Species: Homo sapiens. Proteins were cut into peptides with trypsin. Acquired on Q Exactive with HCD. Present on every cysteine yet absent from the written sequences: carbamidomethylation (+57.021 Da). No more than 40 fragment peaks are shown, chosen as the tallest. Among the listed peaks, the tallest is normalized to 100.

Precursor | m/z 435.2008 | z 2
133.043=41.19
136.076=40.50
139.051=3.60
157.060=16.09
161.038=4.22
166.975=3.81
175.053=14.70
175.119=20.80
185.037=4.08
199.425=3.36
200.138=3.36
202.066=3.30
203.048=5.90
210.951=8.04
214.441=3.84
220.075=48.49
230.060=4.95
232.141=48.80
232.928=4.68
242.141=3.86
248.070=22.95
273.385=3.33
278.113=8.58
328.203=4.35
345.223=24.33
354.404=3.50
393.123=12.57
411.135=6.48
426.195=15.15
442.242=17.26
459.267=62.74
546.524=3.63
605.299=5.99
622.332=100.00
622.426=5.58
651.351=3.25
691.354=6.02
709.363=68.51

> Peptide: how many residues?
It contains 7 residues.

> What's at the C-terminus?
Arginine, symbol R.

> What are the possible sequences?
CSYNIGR (99%)

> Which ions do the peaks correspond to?
ion	m/z
y1	175.119
y2	232.141
y3	345.223
y4	459.267
y5	622.332
y6	709.363
b2	248.070
b3	411.135
y4-NH3	442.242
y5-NH3	605.299
y6-H2O	691.354
b2-H2O	230.060
b3-H2O	393.123
a1	133.043
a2	220.075
precursor-H2O++	426.195
internal-YN	278.113
imm(Y)	136.076